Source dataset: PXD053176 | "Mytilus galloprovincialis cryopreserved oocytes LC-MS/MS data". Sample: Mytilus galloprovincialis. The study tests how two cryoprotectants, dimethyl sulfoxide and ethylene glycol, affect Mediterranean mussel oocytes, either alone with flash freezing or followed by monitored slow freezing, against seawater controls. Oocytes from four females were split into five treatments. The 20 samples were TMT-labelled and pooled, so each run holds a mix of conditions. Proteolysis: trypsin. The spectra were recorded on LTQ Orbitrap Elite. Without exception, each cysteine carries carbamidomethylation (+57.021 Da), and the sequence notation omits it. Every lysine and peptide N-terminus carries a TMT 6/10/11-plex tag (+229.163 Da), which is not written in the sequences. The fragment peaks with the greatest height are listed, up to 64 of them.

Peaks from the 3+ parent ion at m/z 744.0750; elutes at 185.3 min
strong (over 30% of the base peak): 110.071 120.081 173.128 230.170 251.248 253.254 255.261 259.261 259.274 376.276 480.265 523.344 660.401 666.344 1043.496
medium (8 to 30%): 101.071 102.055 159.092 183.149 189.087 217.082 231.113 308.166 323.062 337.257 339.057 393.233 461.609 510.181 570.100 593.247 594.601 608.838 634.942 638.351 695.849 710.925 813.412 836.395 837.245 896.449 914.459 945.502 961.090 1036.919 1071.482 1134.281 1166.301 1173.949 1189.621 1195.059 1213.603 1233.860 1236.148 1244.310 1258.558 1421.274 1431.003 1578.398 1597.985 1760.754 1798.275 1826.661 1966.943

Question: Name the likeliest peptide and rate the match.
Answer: YSWFTEIGFPIHFK
Estimated confidence: confident

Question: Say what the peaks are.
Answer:
ion	m/z
y2	523.34
immonium F	120.08
cleaved tag	230.17
immonium H	110.07
b6	1043.50
y3	660.40
y1	376.28
b2	480.27
b3	666.34
b5	914.46
b8	1213.60
a3	638.35
b5-H2O	896.45
immonium E	102.06
b4	813.41
immonium W	159.09
b1	393.23

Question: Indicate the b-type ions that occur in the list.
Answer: b1, b2, b3, b4, b5, b6 and b8.

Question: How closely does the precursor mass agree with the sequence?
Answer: Using the theoretical m/z of 744.0749, one obtains an error of +0.1 ppm.

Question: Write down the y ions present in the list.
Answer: y1, y2 and y3.

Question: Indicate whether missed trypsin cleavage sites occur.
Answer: None present.